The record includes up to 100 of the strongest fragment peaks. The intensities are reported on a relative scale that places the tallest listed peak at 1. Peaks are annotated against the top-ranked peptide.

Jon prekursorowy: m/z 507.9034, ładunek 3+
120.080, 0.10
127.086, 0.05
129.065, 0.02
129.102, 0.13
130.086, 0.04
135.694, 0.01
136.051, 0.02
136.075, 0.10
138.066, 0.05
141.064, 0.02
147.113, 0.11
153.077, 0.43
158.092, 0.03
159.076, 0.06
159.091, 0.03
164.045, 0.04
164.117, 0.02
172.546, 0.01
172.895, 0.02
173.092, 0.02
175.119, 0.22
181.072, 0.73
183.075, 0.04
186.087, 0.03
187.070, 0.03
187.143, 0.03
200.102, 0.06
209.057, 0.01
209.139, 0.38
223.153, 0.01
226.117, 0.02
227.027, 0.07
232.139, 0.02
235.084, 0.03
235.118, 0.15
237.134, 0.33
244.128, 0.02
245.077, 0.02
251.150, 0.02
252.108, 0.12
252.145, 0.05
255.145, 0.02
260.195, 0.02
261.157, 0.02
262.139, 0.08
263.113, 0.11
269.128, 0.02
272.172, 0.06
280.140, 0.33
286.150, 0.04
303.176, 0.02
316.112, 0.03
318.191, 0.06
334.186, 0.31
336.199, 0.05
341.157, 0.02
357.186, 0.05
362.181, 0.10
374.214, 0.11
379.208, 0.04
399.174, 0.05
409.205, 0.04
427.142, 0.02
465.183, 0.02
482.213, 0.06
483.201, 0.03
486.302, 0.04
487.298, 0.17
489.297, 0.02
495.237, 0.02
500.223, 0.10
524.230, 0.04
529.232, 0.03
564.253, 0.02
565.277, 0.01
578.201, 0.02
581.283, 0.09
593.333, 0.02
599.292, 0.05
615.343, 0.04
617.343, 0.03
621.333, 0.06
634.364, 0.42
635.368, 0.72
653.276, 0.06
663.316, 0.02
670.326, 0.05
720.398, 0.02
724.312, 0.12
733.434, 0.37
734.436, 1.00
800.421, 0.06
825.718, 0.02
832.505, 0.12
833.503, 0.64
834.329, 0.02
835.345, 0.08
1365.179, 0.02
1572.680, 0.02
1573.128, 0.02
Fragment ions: 120.080 immonium F; 129.102 y1-H2O; 130.086 y1-NH3; 147.113 y1; 235.084 b2-NH3; 244.128 y2-H2O; 252.108 b2; 262.139 y2; 399.174 b3; 409.205 y3; 482.213 b4-H2O; 483.201 b4-NH3; 500.223 b4; 524.230 y4; 581.283 b5-H2O; 599.292 b5; 653.276 y5; 670.326 b6; 724.312 y6; 835.345 y7-NH3
Candidates, best first:
  NHFTVAQAEDFDK (90%)
Modified residues: none
Chemical formula: C67H96N18O23
Intensity explained: 14%
Protein: Sulfotransferase 2A1 (SULT2A1, Q06520)
Location: 256-268

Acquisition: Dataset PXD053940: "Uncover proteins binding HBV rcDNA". The sample was sourced from Homo sapiens. The sample: strain: HepG2-NTCP-K7; material: cell extract; time: 5 min; extract: streptavidin bead pull-down, urea elution. Proteins were proteolysed with trypsin. Instrument: Orbitrap Exploris 480; fragmentation: HCD.